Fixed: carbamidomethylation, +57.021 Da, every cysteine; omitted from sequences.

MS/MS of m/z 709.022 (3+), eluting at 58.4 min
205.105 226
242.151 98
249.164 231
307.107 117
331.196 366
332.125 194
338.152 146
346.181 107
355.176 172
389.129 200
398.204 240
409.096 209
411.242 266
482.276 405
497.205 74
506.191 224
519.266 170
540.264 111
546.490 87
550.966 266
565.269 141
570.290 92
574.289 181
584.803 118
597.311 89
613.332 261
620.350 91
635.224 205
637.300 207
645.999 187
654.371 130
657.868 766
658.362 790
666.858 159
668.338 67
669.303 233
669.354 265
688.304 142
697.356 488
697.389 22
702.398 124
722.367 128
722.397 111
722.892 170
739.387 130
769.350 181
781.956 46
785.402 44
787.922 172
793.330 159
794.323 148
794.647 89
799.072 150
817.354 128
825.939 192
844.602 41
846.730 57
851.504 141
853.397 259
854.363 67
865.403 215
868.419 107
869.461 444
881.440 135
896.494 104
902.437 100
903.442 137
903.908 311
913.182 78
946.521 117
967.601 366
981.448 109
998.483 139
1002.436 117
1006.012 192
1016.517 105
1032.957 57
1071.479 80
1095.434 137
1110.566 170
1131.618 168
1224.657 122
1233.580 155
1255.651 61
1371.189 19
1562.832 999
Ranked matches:
#1 TMIQ[Deamidated]SPSGVILQ[Deamidated]EAADVHAR	moderate, 80%
#2 TMIQSPSGVILQ[Deamidated]EAADVHAR at M+1	very weak, 5%
Deamidation and a 13C precursor both add about 1 Da.
Precursor neutral mass: 2124.044 Da
Fragment matches for the leading candidate: 482.276: y(4), 597.311: y(5), 668.338: y(6), 739.387: y(7), 868.419: y(8), 1110.566: y(10), 825.939: y(16)++, 346.181: b(3), 902.437: b(9), 722.367: y(7)-NH3, 881.440: y(17)-H2O++, 998.483: b(10)-NH3

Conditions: The peptides come from proteins digested with trypsin. Tandem mass spectra were obtained on Q Exactive.